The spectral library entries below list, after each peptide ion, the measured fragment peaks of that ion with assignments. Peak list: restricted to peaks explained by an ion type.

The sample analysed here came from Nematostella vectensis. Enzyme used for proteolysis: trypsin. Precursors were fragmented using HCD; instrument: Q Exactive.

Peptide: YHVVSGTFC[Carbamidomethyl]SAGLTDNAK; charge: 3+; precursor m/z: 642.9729
1266.56=5 = b12
1120.49=6 = b10-H2O
1051.47=5 = b9
1036.46=15 = y10
891.43=20 = b8
876.44=48 = y9
873.42=17 = b8-H2O
863.44=3 = a8
789.41=34 = y8
744.37=44 = b7
726.36=44 = b7-H2O
718.37=100 = y7
661.35=20 = y6
586.29=7 = b5
548.27=46 = y5
531.24=3 = y5-NH3
518.74=3 = y10^2
499.27=13 = b4
447.22=19 = y4
446.22=5 = b8^2
437.22=9 = b8-H2O^2
429.21=2 = y4-H2O
400.20=31 = b3
363.68=5 = b7-H2O^2
332.19=19 = y3
331.12=3 = TDN internal
315.17=5 = y3-NH3
301.13=30 = b2
218.15=6 = y2
216.10=3 = SAG internal
159.08=5 = GT internal
147.11=6 = y1
136.08=5 = immonium Y
133.04=30 = immonium C(cam)
ID confidence: 0.99

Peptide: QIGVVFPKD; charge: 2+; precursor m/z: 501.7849
761.42=13 = y7
626.37=15 = b6-H2O
605.33=13 = y5
506.26=22 = y4
492.78=21 = precursor-H2O^2
479.30=14 = b5-H2O
381.21=15 = y7^2
380.23=9 = b4-H2O
373.22=7 = FPK internal
359.19=69 = y3
262.14=17 = y2
256.17=11 = GVV internal
245.13=3 = FP internal
242.15=9 = b2
226.15=52 = PK internal
225.12=6 = b2-NH3
224.14=10 = b2-H2O
217.14=4 = FP-CO internal
214.15=35 = a2
157.10=8 = GV internal
129.10=81 = GV-CO internal
120.08=24 = immonium F
101.07=12 = a1
86.10=100 = immonium L/I
84.08=20 = immonium K-NH3
84.04=13 = immonium Q-NH3
72.08=52 = immonium V
70.07=37 = immonium P
ID confidence: 0.99

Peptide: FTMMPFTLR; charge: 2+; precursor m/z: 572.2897
996.50=10 = y8
895.45=40 = y7
764.41=28 = y6
633.37=100 = y5
616.35=5 = y5-NH3
536.32=6 = y4
389.25=3 = y3
380.17=10 = b3
362.15=34 = b3-H2O
346.18=4 = PFT internal
328.16=2 = PFT-H2O internal
317.19=16 = y5^2
263.09=2 = MM internal
249.12=29 = b2
245.13=2 = PF internal
235.09=7 = MM-CO internal
233.10=6 = TM internal
231.11=43 = b2-H2O
221.13=40 = a2
217.13=2 = PF-CO internal
205.10=7 = TM-CO internal
175.12=21 = y1
158.09=2 = y1-NH3
120.08=78 = immonium F
112.09=2 = immonium R-NH3
104.05=48 = immonium M
86.10=21 = immonium L/I
ID confidence: 0.99

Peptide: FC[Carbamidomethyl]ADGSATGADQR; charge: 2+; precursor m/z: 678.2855
1048.46=97 = y11
977.42=46 = y10
959.41=3 = y10-H2O
862.40=56 = y9
844.38=9 = y9-H2O
805.38=17 = y8
718.35=28 = y7
669.27=3 = precursor-H2O^2
647.31=32 = y6
596.24=3 = y12-NH3^2
595.74=3 = y12-H2O^2
546.27=25 = y5
494.17=8 = b4
418.20=4 = y3
379.14=13 = b3
347.10=11 = C[Carbamidomethyl]AD internal
308.11=72 = b2
303.18=97 = y2
285.17=3 = y2-H2O
280.11=23 = a2
232.08=14 = C[Carbamidomethyl]A internal
204.08=9 = C[Carbamidomethyl]A-CO internal
175.12=12 = y1
133.04=5 = immonium C(cam)
120.08=100 = immonium F
101.07=3 = immonium Q
ID confidence: 0.99